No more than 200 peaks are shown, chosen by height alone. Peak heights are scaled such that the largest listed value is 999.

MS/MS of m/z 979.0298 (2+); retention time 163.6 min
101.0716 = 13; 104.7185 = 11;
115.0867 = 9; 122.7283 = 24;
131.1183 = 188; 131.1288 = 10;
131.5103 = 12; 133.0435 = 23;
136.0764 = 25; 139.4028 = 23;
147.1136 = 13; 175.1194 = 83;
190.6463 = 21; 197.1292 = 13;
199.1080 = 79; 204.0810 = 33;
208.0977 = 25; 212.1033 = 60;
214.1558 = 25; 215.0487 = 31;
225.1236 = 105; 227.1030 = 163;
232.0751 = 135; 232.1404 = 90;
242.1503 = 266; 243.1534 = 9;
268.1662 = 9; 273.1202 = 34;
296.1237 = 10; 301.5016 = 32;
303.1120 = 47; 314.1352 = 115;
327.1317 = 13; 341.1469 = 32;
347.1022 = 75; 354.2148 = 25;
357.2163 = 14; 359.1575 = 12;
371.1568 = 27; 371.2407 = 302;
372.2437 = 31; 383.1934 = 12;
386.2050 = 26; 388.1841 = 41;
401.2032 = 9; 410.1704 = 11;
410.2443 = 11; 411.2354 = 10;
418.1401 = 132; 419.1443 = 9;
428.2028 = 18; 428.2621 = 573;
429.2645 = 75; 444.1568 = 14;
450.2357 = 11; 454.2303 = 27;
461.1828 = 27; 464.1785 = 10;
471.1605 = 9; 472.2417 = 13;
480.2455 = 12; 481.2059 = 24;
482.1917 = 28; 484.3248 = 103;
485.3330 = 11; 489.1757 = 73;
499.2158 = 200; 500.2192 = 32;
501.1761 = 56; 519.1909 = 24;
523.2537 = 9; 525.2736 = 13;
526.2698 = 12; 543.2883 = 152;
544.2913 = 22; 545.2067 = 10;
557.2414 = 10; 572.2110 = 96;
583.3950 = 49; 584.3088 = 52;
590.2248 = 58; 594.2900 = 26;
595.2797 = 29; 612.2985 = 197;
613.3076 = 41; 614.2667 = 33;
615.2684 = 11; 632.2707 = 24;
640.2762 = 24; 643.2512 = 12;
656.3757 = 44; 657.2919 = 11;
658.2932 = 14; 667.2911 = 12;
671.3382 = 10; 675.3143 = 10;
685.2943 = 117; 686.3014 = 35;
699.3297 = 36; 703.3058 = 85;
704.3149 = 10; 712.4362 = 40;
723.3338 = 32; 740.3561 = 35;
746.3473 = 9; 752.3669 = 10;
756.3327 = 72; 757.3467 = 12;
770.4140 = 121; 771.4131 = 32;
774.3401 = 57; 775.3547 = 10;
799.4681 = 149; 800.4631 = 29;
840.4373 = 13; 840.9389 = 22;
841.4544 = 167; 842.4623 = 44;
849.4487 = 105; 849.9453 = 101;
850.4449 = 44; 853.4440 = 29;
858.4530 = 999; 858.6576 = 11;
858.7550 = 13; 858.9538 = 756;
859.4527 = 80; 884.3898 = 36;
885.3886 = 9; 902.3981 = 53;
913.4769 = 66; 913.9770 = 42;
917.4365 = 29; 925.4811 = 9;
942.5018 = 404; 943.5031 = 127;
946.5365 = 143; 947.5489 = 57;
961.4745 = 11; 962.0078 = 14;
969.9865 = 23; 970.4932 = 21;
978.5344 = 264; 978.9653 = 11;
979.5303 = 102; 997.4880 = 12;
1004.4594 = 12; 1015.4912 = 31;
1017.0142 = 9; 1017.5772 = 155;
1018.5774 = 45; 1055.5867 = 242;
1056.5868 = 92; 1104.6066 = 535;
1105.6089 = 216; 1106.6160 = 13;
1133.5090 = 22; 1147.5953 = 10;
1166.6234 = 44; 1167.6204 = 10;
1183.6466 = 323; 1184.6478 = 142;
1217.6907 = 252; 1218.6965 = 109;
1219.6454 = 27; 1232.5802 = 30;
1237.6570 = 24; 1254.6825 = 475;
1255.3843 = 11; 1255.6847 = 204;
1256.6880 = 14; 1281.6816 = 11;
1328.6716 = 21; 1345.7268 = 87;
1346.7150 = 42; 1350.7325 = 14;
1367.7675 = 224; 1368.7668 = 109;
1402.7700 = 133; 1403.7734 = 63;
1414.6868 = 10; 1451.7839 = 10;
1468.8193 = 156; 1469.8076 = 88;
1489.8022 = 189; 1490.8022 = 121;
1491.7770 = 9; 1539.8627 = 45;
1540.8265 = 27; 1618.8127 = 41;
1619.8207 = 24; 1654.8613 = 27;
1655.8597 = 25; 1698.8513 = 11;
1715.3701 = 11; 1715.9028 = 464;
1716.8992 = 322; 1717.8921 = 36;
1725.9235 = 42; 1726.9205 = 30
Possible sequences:
* LQPESGQISAFSEVLPVR (prob. 90%)
Modifications: none
Molecular formula: C87H141N23O28
Explained intensity: 49%
Bond coverage: 14 of 17
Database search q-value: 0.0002
Measured neutral mass: 1956.045 Da
Residues the ladder does not order: L1-Q2, P3-E4, P16-V17
Fragment annotation:
ion	m/z
y16²⁺	858.4530
y16²⁺ iso1	858.9538
y10	1104.6066
y16	1715.9028
y16 iso1	1716.8992
y3	371.2407
b2	242.1503
y11	1217.6907
y10 iso1	1105.6089
int(PESGQ)	499.2158
b6	612.2985
y14	1489.8022
int(PE)	227.1030
y9	1017.5772
y7	799.4681
y8	946.5365
y13	1402.7700
y14 iso1	1490.8022
int(PES)	314.1352
y11 iso1	1218.6965
y16-H2O²⁺	849.4487
b2-NH3	225.1236
y4	484.3248
y16-H2O²⁺ iso1	849.9453
y1	175.1194
y16²⁺ iso2	859.4527
int(PE-CO)	199.1080
y17-H2O²⁺	913.4769
y13 iso1	1403.7734
a6	584.3088
y5	583.3950
y9 iso1	1018.5774
y16-H2O²⁺ iso2	850.4449
y17-H2O²⁺ iso1	913.9770
b6 iso1	613.3076
y6	712.4362
y16 iso2	1717.8921
b7	740.3561
int(SGQ)	273.1202
int(PESGQ) iso1	500.2192
b7-NH3	723.3338
y3 iso1	372.2437
b8	853.4440
int(PESG)	371.1568
b6-H2O	594.2900
int(SGQI)	386.2050
a2	214.1558
y3-NH3	354.2148
imm(Q)	101.0716
int(PV)	197.1292
y10 iso2	1106.6160
b4-H2O	450.2357
y4 iso1	485.3330
int(PES-H2O)	296.1237
b2 iso1	243.1534
Likely interfering peptide: AC[Carbamidomethyl]ADATLAQITANIDPVGR (2+), giving b2 232.0751, y2 232.1404, b3 303.1120, b4 418.1401, y4 428.2621, b5 489.1757, y5 543.2883, b6 590.2248, y6 656.3757, b7 703.3058, y7 770.4140, y8 841.4544, y9 942.5018, b10 1015.4912, y10 1055.5867, y11 1183.6466, y12 1254.6825, y13 1367.7675, y14 1468.8193, y17 1725.9235

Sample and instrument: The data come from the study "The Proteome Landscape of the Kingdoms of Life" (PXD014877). Sample conditions: organism: Gallus gallus; fraction: high-pH fraction 7. The sample was digested using trypsin. Instrument and fragmentation method: Q Exactive, HCD.